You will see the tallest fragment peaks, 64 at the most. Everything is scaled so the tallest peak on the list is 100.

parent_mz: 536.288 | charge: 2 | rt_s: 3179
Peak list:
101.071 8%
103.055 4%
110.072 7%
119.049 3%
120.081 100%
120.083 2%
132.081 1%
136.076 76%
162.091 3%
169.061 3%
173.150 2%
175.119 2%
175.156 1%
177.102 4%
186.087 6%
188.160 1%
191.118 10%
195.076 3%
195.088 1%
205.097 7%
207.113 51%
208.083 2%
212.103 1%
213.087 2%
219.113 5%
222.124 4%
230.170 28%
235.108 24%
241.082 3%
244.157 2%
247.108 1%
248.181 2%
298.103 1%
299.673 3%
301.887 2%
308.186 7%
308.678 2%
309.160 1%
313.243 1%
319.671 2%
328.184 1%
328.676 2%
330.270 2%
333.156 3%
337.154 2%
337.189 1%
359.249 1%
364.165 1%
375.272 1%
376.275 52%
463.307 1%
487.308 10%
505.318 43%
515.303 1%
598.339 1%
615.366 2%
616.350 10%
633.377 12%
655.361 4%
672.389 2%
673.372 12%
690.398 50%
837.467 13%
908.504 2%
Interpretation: YAFGQEK[TMT6plex] (confident, 99%)
Modifications: a TMT 6/10/11-plex tag on K7 | Formula: C47[13C]4H75N10[15N]O14 | Calculated mass: 1070.5600 Da | Explained intensity: 86% | Cleavages seen: 6 of 6 | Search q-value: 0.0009 | Source protein: NADH dehydrogenase [ubiquinone] 1 alpha subcomplex subunit 2 (Ndufa2, Q9CQ75) | Position in protein: 69-75 | Stretches of unproven order: none
Peak identities:
imm. Q	101.071
imm. F	120.081
imm. Y	136.076
int FG-CO	177.102
int GQ	186.087
int AF-CO	191.118
int FG	205.097
a2	207.113
int AF	219.113
intact tag	230.170
b2	235.108
int FGQ	333.156
y4-NH3++	337.189
y1-NH3	359.249
b3-H2O	364.165
y1	376.275
y2-H2O	487.308
y2	505.318
y3-H2O	615.366
y3-NH3	616.350
y3	633.377
y4-H2O	672.389
y4-NH3	673.372
y4	690.398
y5	837.467
y6	908.504

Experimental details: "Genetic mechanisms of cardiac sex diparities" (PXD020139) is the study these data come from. The sample material stems from Mus musculus. The study examines sex differences in mouse heart proteomes across the genetically diverse Collaborative Cross founder strains, in four core genotypes mice separating hormonal from chromosomal effects, and in embryonic day 9.5 hearts. Adult hearts were quantified with TMT 10-plex sets mixing sexes and strains or genotypes; embryonic hearts were analysed label-free. Recorded for this sample: material: heart; mixed conditions: sexes and strains or genotypes in one TMT set; fraction: 3. The peptides come from proteins digested with trypsin. MS/MS on Q Exactive HF, fragmentation by HCD.